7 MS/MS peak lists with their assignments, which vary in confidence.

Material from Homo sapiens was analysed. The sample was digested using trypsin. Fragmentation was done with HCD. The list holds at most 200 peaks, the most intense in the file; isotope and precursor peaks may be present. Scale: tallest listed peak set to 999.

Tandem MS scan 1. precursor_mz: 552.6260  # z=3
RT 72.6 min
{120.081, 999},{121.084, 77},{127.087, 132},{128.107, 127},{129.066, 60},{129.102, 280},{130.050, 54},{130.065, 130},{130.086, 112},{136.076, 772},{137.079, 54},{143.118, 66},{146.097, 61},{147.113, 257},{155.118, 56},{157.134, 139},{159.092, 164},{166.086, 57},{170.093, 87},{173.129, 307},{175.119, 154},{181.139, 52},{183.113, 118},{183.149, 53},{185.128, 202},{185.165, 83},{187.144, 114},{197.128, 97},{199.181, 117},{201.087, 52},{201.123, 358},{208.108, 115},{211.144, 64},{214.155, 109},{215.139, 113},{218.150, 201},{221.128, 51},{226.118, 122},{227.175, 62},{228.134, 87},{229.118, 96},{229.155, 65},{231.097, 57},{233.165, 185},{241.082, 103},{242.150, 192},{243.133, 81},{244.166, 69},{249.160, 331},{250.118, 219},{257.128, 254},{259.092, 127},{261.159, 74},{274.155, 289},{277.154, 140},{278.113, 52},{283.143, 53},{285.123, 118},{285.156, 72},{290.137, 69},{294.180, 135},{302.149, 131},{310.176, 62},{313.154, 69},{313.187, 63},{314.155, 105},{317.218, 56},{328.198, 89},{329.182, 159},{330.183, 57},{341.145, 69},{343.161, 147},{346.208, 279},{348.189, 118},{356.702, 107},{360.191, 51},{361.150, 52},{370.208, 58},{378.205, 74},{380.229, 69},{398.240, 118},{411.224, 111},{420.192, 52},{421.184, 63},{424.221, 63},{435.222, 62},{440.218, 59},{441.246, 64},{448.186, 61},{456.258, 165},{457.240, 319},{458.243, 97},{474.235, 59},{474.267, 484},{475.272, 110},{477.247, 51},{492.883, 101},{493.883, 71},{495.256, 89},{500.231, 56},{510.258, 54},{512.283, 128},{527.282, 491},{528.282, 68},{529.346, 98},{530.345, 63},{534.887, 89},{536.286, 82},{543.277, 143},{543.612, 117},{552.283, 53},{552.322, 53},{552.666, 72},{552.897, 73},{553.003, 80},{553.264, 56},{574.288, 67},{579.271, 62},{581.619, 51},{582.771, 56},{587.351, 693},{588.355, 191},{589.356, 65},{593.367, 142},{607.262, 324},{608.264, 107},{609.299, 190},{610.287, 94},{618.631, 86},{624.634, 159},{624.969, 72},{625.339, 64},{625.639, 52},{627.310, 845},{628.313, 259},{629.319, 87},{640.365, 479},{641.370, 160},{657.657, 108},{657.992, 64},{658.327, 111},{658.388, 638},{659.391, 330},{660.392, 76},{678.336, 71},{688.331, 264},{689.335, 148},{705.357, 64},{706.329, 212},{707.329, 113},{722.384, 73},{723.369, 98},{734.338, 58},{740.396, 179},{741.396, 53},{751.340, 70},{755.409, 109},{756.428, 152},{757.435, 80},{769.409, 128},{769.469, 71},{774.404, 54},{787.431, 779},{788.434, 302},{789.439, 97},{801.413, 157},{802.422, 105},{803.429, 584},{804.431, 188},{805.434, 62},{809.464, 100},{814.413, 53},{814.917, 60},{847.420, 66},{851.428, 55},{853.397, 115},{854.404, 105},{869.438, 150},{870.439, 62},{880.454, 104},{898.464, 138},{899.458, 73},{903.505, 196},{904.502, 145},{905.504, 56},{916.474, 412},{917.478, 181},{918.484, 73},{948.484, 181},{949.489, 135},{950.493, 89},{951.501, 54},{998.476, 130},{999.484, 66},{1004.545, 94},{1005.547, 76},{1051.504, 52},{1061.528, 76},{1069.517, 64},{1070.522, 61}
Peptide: [Acetyl]-NKLNDLEEALQQAK
P(correct): 0.99
Mods: acetylation on the N-terminus; Explained intensity: 38%; Residues the ladder does not order: N1-K2
Fragment ions: 129.066: a1; 129.102: y1-H2O; 130.086: y1-NH3; 147.113: y1; 201.123: y2-NH3; 218.150: y2; 285.156: b2; 294.180: y5^2; 313.187: int(ALQ); 314.155: b5^2; 328.198: y3-H2O; 329.182: y3-NH3; 330.183: y3-NH3 M+1; 343.161: int(LND); 346.208: y3; 370.208: int(LQQ); 380.229: b3-H2O; 398.240: b3; 435.222: b7^2; 441.246: int(ALQQ); 456.258: y4-H2O; 457.240: y4-NH3; 458.243: y4-NH3 M+1; 474.267: y4; 475.272: y4 M+1; 495.256: b4-NH3; 512.283: b4; 587.351: y5; 588.355: y5 M+1; 589.356: y5 M+2; 609.299: b5-H2O; 610.287: b5-NH3; 627.310: b5; 628.313: b5 M+1; 629.319: b5 M+2; 658.388: y6; 659.391: y6 M+1; 660.392: y6 M+2; 722.384: b6-H2O; 723.369: b6-NH3; 740.396: b6; 741.396: b6 M+1; 787.431: y7; 788.434: y7 M+1; 789.439: y7 M+2; 851.428: b7-H2O; 869.438: b7; 870.439: b7 M+1; 898.464: y8-H2O; 916.474: y8; 917.478: y8 M+1; 918.484: y8 M+2; 998.476: b8; 999.484: b8 M+1; 1051.504: b9-H2O; 1069.517: b9; 1070.522: b9 M+1

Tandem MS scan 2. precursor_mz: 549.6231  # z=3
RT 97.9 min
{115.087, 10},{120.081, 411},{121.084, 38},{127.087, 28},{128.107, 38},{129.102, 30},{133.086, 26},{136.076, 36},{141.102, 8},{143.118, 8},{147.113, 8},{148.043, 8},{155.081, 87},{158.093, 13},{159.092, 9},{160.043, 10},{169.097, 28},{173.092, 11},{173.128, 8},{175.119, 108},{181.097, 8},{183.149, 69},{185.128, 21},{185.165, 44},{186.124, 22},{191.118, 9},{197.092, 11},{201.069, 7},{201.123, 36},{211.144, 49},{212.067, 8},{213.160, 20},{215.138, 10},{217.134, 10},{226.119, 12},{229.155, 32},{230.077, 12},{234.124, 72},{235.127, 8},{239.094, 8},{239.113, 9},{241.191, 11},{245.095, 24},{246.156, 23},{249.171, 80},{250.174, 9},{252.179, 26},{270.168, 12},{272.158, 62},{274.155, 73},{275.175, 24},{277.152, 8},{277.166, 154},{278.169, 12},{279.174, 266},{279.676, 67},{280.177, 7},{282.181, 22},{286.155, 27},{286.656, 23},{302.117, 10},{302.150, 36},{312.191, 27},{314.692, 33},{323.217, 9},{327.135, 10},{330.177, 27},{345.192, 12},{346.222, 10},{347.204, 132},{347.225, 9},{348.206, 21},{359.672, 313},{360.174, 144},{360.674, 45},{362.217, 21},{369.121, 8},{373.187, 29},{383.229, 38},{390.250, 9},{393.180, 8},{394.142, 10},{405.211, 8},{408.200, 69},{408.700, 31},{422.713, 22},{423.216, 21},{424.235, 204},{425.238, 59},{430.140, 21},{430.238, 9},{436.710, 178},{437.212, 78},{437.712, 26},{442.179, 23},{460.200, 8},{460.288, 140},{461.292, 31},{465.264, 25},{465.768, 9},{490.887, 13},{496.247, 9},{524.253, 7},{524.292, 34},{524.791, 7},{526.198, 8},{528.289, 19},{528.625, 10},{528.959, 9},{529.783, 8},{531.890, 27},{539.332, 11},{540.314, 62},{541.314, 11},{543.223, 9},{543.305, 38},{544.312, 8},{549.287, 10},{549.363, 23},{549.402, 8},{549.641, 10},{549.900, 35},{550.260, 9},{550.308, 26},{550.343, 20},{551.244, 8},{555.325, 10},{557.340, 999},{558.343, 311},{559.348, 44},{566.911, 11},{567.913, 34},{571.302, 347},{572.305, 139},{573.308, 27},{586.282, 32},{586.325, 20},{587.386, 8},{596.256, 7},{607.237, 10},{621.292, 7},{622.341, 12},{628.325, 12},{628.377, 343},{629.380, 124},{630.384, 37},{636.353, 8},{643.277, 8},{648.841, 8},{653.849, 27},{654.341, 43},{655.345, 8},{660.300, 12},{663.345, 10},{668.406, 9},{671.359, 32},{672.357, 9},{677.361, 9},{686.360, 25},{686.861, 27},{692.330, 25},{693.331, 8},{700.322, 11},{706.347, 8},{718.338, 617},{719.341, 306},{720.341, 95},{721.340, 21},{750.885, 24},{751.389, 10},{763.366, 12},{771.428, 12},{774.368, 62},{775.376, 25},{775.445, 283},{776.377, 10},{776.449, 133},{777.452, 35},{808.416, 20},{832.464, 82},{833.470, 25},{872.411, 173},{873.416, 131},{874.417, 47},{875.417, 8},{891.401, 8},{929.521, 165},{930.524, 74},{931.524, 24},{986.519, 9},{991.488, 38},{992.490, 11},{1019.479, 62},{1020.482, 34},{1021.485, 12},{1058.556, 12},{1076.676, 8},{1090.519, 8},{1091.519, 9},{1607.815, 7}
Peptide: [Acetyl]-LHFFMPGFAPLTAR
P(correct): 0.99
Mods: acetylation on the N-terminus; Explained intensity: 70%; Residues the ladder does not order: L1-M5
Fragment ions: 120.081: immonium F; 121.084: immonium F M+1; 127.087: int(PG-CO); 128.107: a1; 141.102: int(AP-CO); 155.081: int(PG); 158.093: y1-NH3; 169.097: int(AP); 173.092: int(TA); 175.119: y1; 183.149: int(PL-CO); 211.144: int(PL); 215.138: int(LT); 246.156: y2; 270.168: y5-H2O^2; 279.174: y5^2; 279.676: y5^2 M+1; 280.177: y5^2 M+2; 282.181: int(APL); 302.150: int(PGF); 312.191: int(PLT); 314.692: y6^2; 330.177: y3-NH3; 347.204: y3; 348.206: y3 M+1; 359.672: b5^2; 360.174: b5^2 M+1; 360.674: b5^2 M+2; 373.187: int(PGFA); 383.229: int(APLT); 408.200: b6^2; 408.700: b6^2 M+1; 436.710: b7^2; 437.212: b7^2 M+1; 437.712: b7^2 M+2; 460.288: y4; 461.292: y4 M+1; 465.264: y9^2; 465.768: y9^2 M+1; 539.332: y5-H2O; 540.314: y5-NH3; 541.314: y5-NH3 M+1; 557.340: y5; 558.343: y5 M+1; 559.348: y5 M+2; 628.377: y6; 629.380: y6 M+1; 630.384: y6 M+2; 700.322: b5-H2O; 718.338: b5; 719.341: b5 M+1; 720.341: b5 M+2; 721.340: b5 M+3; 775.445: y7; 776.449: y7 M+1; 777.452: y7 M+2; 832.464: y8; 833.470: y8 M+1; 872.411: b7; 873.416: b7 M+1; 874.417: b7 M+2; 875.417: b7 M+3; 929.521: y9; 930.524: y9 M+1; 931.524: y9 M+2; 991.488: a8; 992.490: a8 M+1; 1019.479: b8; 1020.482: b8 M+1; 1021.485: b8 M+2; 1090.519: b9; 1091.519: b9 M+1

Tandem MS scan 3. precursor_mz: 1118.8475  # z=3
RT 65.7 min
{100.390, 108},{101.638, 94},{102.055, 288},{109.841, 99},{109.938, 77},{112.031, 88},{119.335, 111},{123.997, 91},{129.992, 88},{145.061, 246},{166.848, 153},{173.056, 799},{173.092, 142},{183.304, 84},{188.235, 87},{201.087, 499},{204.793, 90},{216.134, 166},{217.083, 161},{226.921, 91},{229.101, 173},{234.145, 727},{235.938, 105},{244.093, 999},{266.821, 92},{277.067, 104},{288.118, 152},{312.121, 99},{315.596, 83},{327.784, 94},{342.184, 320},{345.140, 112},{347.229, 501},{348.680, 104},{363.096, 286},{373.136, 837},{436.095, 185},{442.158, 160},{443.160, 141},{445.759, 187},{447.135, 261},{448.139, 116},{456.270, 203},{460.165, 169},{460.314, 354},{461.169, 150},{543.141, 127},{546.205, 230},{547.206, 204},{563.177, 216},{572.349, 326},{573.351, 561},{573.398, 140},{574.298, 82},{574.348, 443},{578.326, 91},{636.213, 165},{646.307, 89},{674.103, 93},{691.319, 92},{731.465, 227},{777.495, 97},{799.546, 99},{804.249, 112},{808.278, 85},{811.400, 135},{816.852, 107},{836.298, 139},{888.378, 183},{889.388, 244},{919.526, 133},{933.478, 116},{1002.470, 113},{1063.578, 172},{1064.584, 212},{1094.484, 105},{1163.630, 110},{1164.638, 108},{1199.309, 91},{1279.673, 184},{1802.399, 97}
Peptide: [Carbamyl]-EAESC[Carbamidomethyl]DC[Carbamidomethyl]LQGFQLTHSLGGGTGSGMGTLLLSK
P(correct): 0.45
Lower-ranked matches: [Carbamyl]-EAESC[Carbamidomethyl]DC[Carbamidomethyl]LQGFQLTHSLGGGTGSGMGTLLISK [0.45]
Mass alone cannot separate the I and L versions.
Fragment ions (top candidate): 102.055: immonium E; 145.061: a1; 173.056: b1; 216.134: y2-H2O; 234.145: y2; 244.093: b2; 288.118: int(AES); 345.140: a3; 347.229: y3; 363.096: int(SC[Carbamidomethyl]D); 373.136: b3; 436.095: int(C[Carbamidomethyl]DC[Carbamidomethyl]); 442.158: b4-H2O; 460.165: b4; 460.314: y4; 573.398: y5; 731.465: y7; 919.526: y9; 1063.578: y11; 1064.584: y11 M+1

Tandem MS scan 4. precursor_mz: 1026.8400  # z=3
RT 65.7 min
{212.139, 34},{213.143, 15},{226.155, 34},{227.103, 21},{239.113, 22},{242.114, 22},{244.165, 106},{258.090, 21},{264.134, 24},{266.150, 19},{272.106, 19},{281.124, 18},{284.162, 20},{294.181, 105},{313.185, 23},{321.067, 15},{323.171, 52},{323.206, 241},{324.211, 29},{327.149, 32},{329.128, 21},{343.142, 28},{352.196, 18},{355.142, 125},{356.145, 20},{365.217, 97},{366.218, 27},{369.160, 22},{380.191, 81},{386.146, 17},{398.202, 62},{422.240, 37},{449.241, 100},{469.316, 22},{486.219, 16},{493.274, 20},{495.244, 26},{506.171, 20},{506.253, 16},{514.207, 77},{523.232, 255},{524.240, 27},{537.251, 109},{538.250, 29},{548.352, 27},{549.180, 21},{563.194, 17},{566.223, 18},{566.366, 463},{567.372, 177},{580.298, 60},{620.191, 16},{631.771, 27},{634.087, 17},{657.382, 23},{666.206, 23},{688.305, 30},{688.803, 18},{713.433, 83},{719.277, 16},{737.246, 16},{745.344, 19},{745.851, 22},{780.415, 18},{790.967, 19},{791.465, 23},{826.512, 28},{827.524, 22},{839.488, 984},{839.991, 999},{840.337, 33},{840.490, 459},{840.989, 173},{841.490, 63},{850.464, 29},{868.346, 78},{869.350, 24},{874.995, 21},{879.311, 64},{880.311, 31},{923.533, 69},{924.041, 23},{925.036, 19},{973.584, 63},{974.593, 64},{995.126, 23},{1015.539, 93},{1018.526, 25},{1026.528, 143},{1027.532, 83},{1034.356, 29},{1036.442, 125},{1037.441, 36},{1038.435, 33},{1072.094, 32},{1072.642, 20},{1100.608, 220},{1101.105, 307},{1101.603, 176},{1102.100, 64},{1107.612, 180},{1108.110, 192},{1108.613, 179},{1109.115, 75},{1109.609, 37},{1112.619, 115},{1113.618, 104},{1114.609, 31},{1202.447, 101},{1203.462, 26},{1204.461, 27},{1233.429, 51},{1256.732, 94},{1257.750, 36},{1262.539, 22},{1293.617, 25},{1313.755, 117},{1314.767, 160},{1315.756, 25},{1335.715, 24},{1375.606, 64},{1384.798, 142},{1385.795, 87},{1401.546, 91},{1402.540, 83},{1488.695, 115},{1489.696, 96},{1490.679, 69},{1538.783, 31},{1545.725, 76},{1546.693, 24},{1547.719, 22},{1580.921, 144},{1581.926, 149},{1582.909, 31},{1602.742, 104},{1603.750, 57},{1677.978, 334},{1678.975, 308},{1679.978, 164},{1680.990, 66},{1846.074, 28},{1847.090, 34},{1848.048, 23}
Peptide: [Acetyl]-KC[Carbamidomethyl]C[Carbamidomethyl]VEC[Carbamidomethyl]PPC[Carbamidomethyl]PAPPVAGPSVFLFPPKPK
P(correct): 0.99
Mods: acetylation on the N-terminus, carbamidomethylation on C2, carbamidomethylation on C3, carbamidomethylation on C6 and carbamidomethylation on C9; Explained intensity: 66%; Residues the ladder does not order: K1-E5, P7-C9, P13-V14, P17-S18, P24-K25, P26-K27
Fragment ions: 226.155: y2-H2O; 242.114: int(GPS); 244.165: y2; 258.090: int(C[Carbamidomethyl]P); 266.150: int(PAP); 284.162: int(PSV); 294.181: int(PPV); 321.067: int(C[Carbamidomethyl]C[Carbamidomethyl]); 323.206: int(PPK); 324.211: int(PPK) M+1; 329.128: int(C[Carbamidomethyl]PA); 355.142: int(C[Carbamidomethyl]PP); 356.145: int(C[Carbamidomethyl]PP) M+1; 365.217: int(APPV); 366.218: int(APPV) M+1; 422.240: int(PPVAG); 469.316: y4; 523.232: int(PPC[Carbamidomethyl]PA); 524.240: int(PPC[Carbamidomethyl]PA) M+1; 549.180: int(C[Carbamidomethyl]C[Carbamidomethyl]VE); 566.366: y5; 567.372: y5 M+1; 657.382: y12^2; 713.433: y6; 719.277: b5; 790.967: y15^2; 791.465: y15^2 M+1; 826.512: y7; 839.488: y16^2; 839.991: y16^2 M+1; 840.490: y16^2 M+2; 840.989: y16^2 M+3; 874.995: y17^2; 879.311: b6; 880.311: b6 M+1; 923.533: y18^2; 924.041: y18^2 M+1; 973.584: y8; 974.593: y8 M+1; 1072.642: y9; 1100.608: y21^2; 1101.105: y21^2 M+1; 1101.603: y21^2 M+2; 1102.100: y21^2 M+3; 1233.429: b9; 1256.732: y11; 1313.755: y12; 1314.767: y12 M+1; 1384.798: y13; 1385.795: y13 M+1; 1401.546: b11; 1402.540: b11 M+1; 1580.921: y15; 1581.926: y15 M+1; 1677.978: y16; 1678.975: y16 M+1; 1679.978: y16 M+2; 1680.990: y16 M+3; 1846.074: y18; 1847.090: y18 M+1

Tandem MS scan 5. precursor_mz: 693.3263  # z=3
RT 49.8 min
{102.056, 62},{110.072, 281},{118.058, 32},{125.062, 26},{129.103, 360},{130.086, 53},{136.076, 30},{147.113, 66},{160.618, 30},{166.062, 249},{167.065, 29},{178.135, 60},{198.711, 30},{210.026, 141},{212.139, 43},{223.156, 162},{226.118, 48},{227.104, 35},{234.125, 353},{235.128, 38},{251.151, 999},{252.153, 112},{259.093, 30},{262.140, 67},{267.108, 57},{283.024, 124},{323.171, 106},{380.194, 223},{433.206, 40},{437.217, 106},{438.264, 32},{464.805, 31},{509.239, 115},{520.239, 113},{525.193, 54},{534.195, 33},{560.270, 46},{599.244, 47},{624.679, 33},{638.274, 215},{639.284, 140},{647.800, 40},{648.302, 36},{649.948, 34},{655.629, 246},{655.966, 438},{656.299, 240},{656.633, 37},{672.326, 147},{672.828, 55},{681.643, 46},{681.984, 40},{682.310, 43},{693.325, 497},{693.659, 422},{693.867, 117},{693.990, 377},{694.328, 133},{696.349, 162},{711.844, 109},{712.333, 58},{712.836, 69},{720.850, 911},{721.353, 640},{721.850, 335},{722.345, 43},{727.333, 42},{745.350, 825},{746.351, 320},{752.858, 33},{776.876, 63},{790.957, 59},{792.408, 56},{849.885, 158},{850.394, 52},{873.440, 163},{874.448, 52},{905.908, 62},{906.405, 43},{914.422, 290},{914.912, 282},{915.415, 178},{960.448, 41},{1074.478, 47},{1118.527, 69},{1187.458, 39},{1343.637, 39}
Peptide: LHEEEPPQNMKPQSGNDK
P(correct): 0.99
Mods: none; Explained intensity: 80%; Residues the ladder does not order: P7-Q8, P12-Q13, G15-N16
Fragment ions: 102.056: immonium E; 110.072: immonium H; 129.103: y1-H2O; 130.086: y1-NH3; 147.113: y1; 223.156: a2; 226.118: int(PQ); 227.104: int(EP); 251.151: b2; 252.153: b2 M+1; 259.093: int(EE); 262.140: y2; 267.108: int(HE); 323.171: int(PPQ); 380.194: b3; 433.206: y4; 437.217: y8^2; 509.239: b4; 520.239: y5; 525.193: int(HEEE); 599.244: int(PQSGND); 638.274: b5; 655.629: y17^3; 655.966: y17^3 M+1; 656.299: y17^3 M+2; 656.633: y17^3 M+3; 672.326: y12^2; 672.828: y12^2 M+1; 693.325: p^3; 693.659: p^3 M+1; 693.990: p^3 M+2; 694.328: p^3 M+3; 696.349: int(PPQNMK); 711.844: y13-H2O^2; 712.333: y13-NH3^2; 712.836: y13-NH3^2 M+1; 720.850: y13^2; 721.353: y13^2 M+1; 721.850: y13^2 M+2; 727.333: y7-H2O; 745.350: y7; 746.351: y7 M+1; 849.885: y15^2; 850.394: y15^2 M+1; 873.440: y8; 874.448: y8 M+1; 905.908: y16-NH3^2; 906.405: y16-NH3^2 M+1; 914.422: y16^2; 960.448: b8; 1074.478: b9; 1118.527: y10; 1343.637: y12

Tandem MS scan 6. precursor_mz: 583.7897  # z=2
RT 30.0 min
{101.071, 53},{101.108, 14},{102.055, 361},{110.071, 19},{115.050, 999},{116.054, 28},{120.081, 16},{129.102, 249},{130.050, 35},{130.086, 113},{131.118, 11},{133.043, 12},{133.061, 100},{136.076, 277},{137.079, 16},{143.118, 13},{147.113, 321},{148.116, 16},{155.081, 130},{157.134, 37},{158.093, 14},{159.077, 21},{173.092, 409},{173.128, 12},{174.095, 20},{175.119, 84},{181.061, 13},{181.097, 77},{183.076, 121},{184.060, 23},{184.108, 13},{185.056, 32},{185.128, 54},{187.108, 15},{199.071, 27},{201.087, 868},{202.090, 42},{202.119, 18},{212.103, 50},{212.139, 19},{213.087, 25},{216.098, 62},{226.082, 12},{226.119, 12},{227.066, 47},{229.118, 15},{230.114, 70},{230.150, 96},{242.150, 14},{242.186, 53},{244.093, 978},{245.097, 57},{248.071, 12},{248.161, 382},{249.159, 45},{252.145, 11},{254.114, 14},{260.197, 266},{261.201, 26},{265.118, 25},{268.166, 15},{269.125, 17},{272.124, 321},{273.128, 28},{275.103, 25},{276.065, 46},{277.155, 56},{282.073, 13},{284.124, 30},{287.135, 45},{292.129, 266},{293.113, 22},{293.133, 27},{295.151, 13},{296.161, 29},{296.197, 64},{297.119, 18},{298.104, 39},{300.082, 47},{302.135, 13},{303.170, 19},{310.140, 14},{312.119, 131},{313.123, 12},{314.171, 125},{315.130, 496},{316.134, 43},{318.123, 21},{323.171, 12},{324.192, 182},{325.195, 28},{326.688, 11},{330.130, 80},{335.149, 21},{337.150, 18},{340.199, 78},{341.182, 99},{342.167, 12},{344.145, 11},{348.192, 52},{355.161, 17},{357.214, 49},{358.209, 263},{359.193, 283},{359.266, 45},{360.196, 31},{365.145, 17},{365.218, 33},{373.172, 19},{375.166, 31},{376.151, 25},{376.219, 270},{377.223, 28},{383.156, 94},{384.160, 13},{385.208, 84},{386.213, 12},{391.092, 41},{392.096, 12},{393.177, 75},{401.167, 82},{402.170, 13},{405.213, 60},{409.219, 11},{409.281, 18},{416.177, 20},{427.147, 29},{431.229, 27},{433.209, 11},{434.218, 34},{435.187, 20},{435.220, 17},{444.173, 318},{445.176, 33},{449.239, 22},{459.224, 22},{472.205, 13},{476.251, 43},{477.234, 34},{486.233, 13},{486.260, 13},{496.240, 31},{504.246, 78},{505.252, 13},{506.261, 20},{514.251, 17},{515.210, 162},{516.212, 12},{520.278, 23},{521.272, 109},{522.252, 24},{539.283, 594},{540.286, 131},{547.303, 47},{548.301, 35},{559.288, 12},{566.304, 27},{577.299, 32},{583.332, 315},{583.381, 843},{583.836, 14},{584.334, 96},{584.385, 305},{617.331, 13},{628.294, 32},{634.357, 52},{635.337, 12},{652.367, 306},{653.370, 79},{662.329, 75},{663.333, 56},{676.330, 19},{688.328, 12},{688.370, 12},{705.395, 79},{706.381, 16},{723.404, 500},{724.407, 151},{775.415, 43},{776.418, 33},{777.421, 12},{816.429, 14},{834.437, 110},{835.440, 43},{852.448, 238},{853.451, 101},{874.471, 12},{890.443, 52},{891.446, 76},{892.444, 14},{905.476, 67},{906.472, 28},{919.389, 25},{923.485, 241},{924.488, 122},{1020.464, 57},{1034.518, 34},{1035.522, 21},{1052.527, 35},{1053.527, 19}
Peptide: [Carbamyl]-AEAEALYQTK
P(correct): 0.99
Mods: carbamylation on the N-terminus; Explained intensity: 72%; Residues the ladder does not order: none
Fragment ions: 101.071: immonium Q; 101.108: immonium K; 102.055: immonium E; 115.050: b1; 116.054: b1 M+1; 129.102: y1-H2O; 130.086: y1-NH3; 136.076: immonium Y; 137.079: immonium Y M+1; 147.113: y1; 148.116: y1 M+1; 157.134: int(AL-CO); 173.092: int(EA-CO); 174.095: int(EA-CO) M+1; 183.076: int(EA-H2O); 185.128: int(AL); 201.087: int(EA); 202.090: int(EA) M+1; 202.119: int(QT-CO); 212.103: int(QT-H2O); 216.098: a2; 226.082: b2-H2O; 230.114: int(QT); 230.150: y2-H2O; 244.093: b2; 245.097: b2 M+1; 248.161: y2; 249.159: int(LY-CO); 254.114: int(AEA-H2O); 272.124: int(AEA); 273.128: int(AEA) M+1; 277.155: int(LY); 287.135: a3; 292.129: int(YQ); 293.133: int(YQ) M+1; 296.161: int(EAL-H2O); 297.119: b3-H2O; 312.119: int(EAE-H2O); 313.123: int(EAE-H2O) M+1; 314.171: int(EAL); 315.130: b3; 316.134: b3 M+1; 326.688: y5^2; 330.130: int(EAE); 348.192: int(ALY); 358.209: y3-H2O; 359.193: y3-NH3; 360.196: y3-NH3 M+1; 375.166: int(YQT-H2O); 376.219: y3; 377.223: y3 M+1; 385.208: int(AEAL); 386.213: int(AEAL) M+1; 393.177: int(YQT); 401.167: int(EAEA); 402.170: int(EAEA) M+1; 405.213: int(LYQ); 416.177: a4; 444.173: b4; 445.176: b4 M+1; 476.251: int(ALYQ); 477.234: int(EALY); 506.261: int(LYQT); 515.210: b5; 516.212: b5 M+1; 521.272: y4-H2O; 522.252: y4-NH3; 539.283: y4; 540.286: y4 M+1; 628.294: b6; 634.357: y5-H2O; 635.337: y5-NH3; 652.367: y5; 653.370: y5 M+1; 705.395: y6-H2O; 706.381: y6-NH3; 723.404: y6; 724.407: y6 M+1; 834.437: y7-H2O; 835.440: y7-H2O M+1; 852.448: y7; 853.451: y7 M+1; 905.476: y8-H2O; 906.472: y8-H2O M+1; 923.485: y8; 924.488: y8 M+1; 1020.464: b9; 1034.518: y9-H2O; 1035.522: y9-H2O M+1; 1052.527: y9; 1053.527: y9 M+1

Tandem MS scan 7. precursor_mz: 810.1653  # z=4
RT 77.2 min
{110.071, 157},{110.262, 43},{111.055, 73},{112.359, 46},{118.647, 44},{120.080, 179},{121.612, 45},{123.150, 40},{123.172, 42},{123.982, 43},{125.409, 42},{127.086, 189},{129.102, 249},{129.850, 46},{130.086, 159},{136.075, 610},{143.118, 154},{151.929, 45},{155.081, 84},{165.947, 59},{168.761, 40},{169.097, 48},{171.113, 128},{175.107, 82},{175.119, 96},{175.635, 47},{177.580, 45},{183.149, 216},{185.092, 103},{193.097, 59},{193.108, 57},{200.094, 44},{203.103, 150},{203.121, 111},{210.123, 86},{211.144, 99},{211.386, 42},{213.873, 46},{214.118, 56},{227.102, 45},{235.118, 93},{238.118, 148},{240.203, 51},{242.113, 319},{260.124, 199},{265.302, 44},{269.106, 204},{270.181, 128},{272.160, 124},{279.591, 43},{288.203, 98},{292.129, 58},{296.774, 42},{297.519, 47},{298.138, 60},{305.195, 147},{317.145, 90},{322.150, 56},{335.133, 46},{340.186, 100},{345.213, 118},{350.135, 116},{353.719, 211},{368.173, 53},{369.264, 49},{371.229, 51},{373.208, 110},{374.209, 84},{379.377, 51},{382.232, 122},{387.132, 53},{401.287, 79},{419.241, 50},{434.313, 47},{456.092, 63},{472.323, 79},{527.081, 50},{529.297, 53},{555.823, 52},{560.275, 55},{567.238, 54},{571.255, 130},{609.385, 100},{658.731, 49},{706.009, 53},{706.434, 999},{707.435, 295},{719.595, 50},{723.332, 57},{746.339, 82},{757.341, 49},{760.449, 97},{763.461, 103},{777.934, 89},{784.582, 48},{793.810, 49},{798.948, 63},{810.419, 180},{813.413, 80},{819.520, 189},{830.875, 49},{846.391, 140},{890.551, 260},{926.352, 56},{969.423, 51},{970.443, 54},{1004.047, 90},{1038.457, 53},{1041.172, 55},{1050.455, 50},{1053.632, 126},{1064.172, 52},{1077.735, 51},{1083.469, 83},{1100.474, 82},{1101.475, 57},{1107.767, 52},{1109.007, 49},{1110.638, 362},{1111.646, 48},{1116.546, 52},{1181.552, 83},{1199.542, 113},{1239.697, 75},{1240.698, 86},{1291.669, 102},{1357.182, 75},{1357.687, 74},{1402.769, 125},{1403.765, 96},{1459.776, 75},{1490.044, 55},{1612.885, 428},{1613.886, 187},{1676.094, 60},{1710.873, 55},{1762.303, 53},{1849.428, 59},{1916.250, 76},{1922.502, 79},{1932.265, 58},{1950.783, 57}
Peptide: [Acetyl]-TTGIVMDSGDGVTHIVPIYEGYALPHAILR
P(correct): 0.90
Mods: acetylation on the N-terminus; Explained intensity: 39%; Residues the ladder does not order: T1-V16, P17-Y19
Fragment ions: 110.071: immonium H; 136.075: immonium Y; 175.119: y1; 227.102: b2-H2O; 270.181: int(GIV); 272.160: int(TGI); 288.203: y2; 292.129: int(GYA); 297.519: y8^3; 305.195: y5^2; 345.213: y6-NH3^2; 350.135: int(YEG); 353.719: y6^2; 371.229: int(TGIV); 374.209: int(PIY); 401.287: y3; 419.241: int(ALPH); 472.323: y4; 555.823: y10^2; 609.385: y5; 706.434: y6; 707.435: y6 M+1; 723.332: int(PIYEGY); 819.520: y7; 890.551: y8; 1053.632: y9; 1110.638: y10; 1111.646: y10 M+1; 1239.697: y11; 1240.698: y11 M+1; 1459.776: y27-H2O^2; 1612.885: y14; 1613.886: y14 M+1